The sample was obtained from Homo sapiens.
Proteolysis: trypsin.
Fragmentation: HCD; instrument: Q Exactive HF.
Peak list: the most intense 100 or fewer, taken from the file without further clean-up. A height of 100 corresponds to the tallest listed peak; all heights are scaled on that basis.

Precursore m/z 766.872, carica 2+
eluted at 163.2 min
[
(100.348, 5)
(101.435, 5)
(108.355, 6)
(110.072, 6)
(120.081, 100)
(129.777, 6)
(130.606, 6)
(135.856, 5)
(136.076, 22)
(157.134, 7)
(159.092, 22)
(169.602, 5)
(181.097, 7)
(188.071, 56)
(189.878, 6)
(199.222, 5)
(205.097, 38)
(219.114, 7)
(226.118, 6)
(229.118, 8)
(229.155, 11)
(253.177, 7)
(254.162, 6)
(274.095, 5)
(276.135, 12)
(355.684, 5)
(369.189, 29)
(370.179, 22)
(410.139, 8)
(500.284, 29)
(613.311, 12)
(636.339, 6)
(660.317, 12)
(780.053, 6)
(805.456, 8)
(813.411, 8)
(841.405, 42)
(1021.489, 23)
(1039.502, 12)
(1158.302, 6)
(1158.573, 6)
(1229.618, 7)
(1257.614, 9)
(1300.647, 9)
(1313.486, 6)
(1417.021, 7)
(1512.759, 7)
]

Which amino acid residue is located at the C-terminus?
Residue: tryptophan (W).

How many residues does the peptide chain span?
13 residues.

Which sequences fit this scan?
RPDPFPMPTFAAW
Confidence: confident

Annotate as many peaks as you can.
m/z 120.081: imm. F
m/z 841.405: b7
m/z 205.097: y1
m/z 369.189: b3
m/z 1021.489: b9-H2O
m/z 159.092: imm. W
m/z 613.311: b5
m/z 276.135: y2
m/z 1039.502: b9
m/z 1257.614: b11
m/z 813.411: a7
m/z 1229.618: a11
m/z 219.114: int(FA)
m/z 254.162: b2
m/z 355.684: b6²⁺

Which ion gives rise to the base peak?
m/z 120.081 corresponds to imm. F, i.e. the immonium ion of phenylalanine.

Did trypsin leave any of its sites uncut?
None present.

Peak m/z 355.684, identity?
m/z 355.684 represents b6²⁺, namely the first 6 residues (RPDPFP), charge 2+.

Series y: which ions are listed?
y1 and y2.